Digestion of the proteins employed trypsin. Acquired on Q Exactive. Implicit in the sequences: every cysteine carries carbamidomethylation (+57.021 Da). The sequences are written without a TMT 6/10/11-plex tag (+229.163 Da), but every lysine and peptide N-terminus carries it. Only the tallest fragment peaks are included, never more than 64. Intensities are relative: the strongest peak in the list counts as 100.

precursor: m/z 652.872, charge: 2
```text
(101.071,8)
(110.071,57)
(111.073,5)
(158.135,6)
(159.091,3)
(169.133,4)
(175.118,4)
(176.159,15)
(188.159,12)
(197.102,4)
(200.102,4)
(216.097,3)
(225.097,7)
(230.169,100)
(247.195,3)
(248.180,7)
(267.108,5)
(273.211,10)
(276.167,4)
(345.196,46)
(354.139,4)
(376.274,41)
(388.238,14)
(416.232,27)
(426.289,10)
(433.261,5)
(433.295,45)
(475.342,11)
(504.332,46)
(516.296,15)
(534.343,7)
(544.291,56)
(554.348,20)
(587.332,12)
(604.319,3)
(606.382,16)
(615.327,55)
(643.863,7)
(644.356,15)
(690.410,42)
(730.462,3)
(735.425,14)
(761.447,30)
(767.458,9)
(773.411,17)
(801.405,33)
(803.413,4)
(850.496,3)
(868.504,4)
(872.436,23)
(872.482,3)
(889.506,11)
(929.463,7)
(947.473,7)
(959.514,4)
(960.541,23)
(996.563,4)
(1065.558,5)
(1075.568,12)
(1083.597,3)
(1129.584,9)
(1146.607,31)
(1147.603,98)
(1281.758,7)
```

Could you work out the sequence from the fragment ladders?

The precursor's neutral mass is 1303.729 Da, given m/z 652.872 and charge 2+.

Series: y; read from: C-terminus; start: water plus a proton (19.018):
y1 376.274: +357.256 = K(+229.16)
y2 433.295: +57.021 = G
y3 504.332: +71.037 = A
y4 690.410: +186.078 = W
y5 761.447: +71.037 = A
y6 889.506: +128.059 = Q
y7 960.541: +71.035 = A
The gap from the last y ion to the whole peptide (MH+) is 344.20, which corresponds to D with the terminal +229.16

Here is the b series, read from the N-terminus and starting from a proton (1.007):
b1 345.196: +344.189 = D with the terminal +229.16
b2 416.232: +71.036 = A
b3 544.291: +128.059 = Q
b4 615.327: +71.036 = A
b5 801.405: +186.078 = W
b6 872.436: +71.031 = A
b7 929.463: +57.027 = G
Subtract the last b ion from the whole peptide (MH+, less water): 357.26 = K(+229.16)

So the match is DAQAWAGK, and its mass works out to 1303.729 Da.

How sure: secure
Peak labels: immonium Q = 101.071 | immonium W = 159.091 | int(AQ) = 200.102 | whole tag = 230.169 | b1 = 345.196 | y1 = 376.274 | a2 = 388.238 | b2 = 416.232 | y2 = 433.295 | y3 = 504.332 | a3 = 516.296 | b3 = 544.291 | a4 = 587.332 | b4 = 615.327 | precursor-H2O^2 = 643.863 | precursor-NH3^2 = 644.356 | y4 = 690.410 | y5 = 761.447 | a5 = 773.411 | b5 = 801.405 | b6 = 872.436 | y6-NH3 = 872.482 | y6 = 889.506 | b7 = 929.463 | y7 = 960.541